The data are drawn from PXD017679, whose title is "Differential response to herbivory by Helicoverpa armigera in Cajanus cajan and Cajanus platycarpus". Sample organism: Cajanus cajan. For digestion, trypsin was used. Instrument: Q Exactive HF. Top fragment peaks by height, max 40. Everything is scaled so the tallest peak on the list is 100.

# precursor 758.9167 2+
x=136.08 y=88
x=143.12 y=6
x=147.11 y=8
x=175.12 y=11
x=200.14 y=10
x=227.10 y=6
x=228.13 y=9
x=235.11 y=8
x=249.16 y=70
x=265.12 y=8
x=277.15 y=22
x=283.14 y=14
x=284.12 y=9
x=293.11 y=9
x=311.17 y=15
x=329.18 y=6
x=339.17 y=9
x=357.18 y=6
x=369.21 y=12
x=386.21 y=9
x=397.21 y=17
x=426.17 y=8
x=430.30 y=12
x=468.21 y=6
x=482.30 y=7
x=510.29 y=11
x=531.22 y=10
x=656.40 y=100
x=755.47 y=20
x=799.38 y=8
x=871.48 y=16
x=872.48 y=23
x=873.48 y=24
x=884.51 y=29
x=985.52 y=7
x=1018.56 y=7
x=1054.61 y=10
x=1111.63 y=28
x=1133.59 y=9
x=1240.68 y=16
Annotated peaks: 656.40 is y(6), 136.08 is immonium Y, 249.16 is a(2), 884.51 is y(8), 1111.63 is y(11), 277.15 is b(2), 755.47 is y(7), 397.21 is PEGL internal, 1240.68 is y(12), 430.30 is y(4), 510.29 is PEGLL internal, 1054.61 is y(10), 228.13 is GGI internal, 284.12 is PEG internal, 293.11 is YE internal, 265.12 is YE-28 internal, 147.11 is y(1), 357.18 is EGGI internal, 227.10 is PE internal
Peptide: LYEGGIEVPEGLLK
Match confidence: 99%
Mass error: +0.3 ppm; Explained intensity: 68%; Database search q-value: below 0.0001; Protein: Lipoxygenase (KK1_007007, A0A151U4T4); Location: 311-324; Neutral mass: 1515.819 Da; Order taken from the database: L1-Y2, G5-I6, P9-E10, G11-L13